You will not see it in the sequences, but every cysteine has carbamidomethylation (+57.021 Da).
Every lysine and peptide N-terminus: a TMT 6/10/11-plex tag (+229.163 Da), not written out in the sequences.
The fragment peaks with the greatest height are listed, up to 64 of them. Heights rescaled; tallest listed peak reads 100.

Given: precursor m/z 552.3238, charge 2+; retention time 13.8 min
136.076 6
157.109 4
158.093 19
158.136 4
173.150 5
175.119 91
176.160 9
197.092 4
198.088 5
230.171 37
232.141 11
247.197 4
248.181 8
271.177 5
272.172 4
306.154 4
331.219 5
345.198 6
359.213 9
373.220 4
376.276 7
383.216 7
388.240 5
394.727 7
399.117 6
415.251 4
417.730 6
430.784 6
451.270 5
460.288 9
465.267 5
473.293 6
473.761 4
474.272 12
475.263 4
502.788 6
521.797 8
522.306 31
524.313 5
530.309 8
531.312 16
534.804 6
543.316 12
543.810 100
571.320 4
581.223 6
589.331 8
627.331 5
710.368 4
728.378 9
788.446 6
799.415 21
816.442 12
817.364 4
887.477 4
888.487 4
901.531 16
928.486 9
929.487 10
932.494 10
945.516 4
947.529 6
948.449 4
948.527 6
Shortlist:
- ERETAIR, 0.50
- ERETALR, 0.50
Measured neutral mass: 1102.633 Da
Labelled peaks for the first candidate: y1-H2O at 157.11 | y1-NH3 at 158.09 | y1 at 175.12 | whole tag at 230.17 | y2-NH3 at 271.18 | a1 at 331.22 | b1 at 359.21 | y6^2+ at 373.22 | y4 at 460.29 | b6^2+ at 465.27 | parent-H2O^2+ at 543.32 | parent-NH3^2+ at 543.81 | y5-H2O at 571.32 | y5 at 589.33 | b3-NH3 at 627.33 | b4-NH3 at 728.38 | a5 at 788.45 | b5-NH3 at 799.42 | b5 at 816.44

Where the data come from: The sample analysed here came from Mus musculus. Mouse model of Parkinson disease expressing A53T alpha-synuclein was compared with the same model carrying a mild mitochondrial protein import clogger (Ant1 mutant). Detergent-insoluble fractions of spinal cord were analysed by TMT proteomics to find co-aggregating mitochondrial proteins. Sample details: material: spinal cord, Triton X-100 insoluble fraction; extract: 0.5% Triton X-100 insoluble fraction. enzyme=trypsin. These spectra were measured on Orbitrap Fusion Lumos.